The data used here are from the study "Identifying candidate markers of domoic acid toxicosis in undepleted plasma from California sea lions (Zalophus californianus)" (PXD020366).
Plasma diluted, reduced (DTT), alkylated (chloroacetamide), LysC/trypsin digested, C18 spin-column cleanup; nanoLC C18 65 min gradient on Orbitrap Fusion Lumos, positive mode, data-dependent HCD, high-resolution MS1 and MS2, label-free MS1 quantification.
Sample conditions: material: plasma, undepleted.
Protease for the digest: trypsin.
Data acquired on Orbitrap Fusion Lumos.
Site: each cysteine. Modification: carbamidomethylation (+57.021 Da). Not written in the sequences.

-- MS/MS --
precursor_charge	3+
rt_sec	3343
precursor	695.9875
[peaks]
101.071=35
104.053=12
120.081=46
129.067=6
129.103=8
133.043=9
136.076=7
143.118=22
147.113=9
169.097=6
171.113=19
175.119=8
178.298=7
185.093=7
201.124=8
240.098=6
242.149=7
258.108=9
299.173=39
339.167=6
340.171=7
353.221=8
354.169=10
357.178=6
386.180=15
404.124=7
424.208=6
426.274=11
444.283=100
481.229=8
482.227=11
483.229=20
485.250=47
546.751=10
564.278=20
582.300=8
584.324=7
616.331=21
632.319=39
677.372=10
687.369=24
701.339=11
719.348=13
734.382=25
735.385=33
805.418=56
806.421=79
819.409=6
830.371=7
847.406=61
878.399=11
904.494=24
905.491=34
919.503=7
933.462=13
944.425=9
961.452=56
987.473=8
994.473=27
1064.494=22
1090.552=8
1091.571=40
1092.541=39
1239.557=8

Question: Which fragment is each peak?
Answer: [(444.28, "y4"), (847.41, "b7"), (961.45, "b8"), (485.25, "b4"), (120.08, "imm(F)"), (632.32, "b5"), (101.07, "imm(Q)"), (994.47, "y9"), (687.37, "y7"), (616.33, "y6"), (386.18, "b3"), (933.46, "a8"), (719.35, "b6"), (104.05, "imm(M)"), (701.34, "b6-H2O"), (426.27, "y4-H2O"), (546.75, "b9++"), (147.11, "y1"), (133.04, "imm(C(cam))"), (944.43, "b8-NH3"), (129.10, "y1-H2O"), (201.12, "SL internal"), (481.23, "b8++"), (1239.56, "b10"), (185.09, "PS internal"), (830.37, "b7-NH3"), (404.12, "CAGD internal"), (424.21, "b7++"), (819.41, "a7"), (129.07, "AG internal")]

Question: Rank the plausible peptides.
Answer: RNDVFSQNMFCAGDPSLK - 99%